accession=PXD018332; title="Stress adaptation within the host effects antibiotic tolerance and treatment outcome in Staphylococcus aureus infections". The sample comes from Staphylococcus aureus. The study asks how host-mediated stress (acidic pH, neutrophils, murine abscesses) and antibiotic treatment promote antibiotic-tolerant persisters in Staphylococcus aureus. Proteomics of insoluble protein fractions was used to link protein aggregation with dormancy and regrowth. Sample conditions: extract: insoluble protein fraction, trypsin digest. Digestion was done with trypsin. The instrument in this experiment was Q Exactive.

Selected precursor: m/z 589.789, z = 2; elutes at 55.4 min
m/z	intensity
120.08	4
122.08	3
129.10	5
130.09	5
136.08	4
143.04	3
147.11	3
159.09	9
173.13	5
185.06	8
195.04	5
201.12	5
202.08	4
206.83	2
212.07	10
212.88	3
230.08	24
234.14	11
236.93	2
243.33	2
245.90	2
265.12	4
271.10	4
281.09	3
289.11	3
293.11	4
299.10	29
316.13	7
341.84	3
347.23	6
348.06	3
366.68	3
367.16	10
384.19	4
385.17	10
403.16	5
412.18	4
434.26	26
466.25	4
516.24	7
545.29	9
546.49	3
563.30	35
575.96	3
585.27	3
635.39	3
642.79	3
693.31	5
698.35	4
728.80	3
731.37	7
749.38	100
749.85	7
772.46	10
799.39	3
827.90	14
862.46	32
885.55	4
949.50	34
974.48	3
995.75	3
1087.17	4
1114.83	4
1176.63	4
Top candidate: DNSLWESLSK
How sure: 0.99
Modifications: none
Formula: C51H79N13O19
Monoisotopic mass: 1177.5615 Da
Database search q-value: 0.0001
Order not fixed by the main ion series: D1-N2
Peak assignments: {"y6": 749.38, "y5": 563.30, "y8": 949.50, "y7": 862.46, "b3-18": 299.10, "y4": 434.26, "b2": 230.08, "y2": 234.14, "b2-18": 212.07, "immonium W": 159.09, "y5-18": 545.29, "int(SLWE)": 516.24, "int(WE)": 316.13, "y6-18": 731.37, "y3": 347.23, "int(SL-28)": 173.13, "int(SL)": 201.12, "y1-17": 130.09, "int(WES)": 403.16, "y1-18": 129.10, "y8-18^2": 466.25, "a2": 202.08, "b4-18": 412.18, "a3": 289.11, "y6-17^2": 366.68, "y1": 147.11}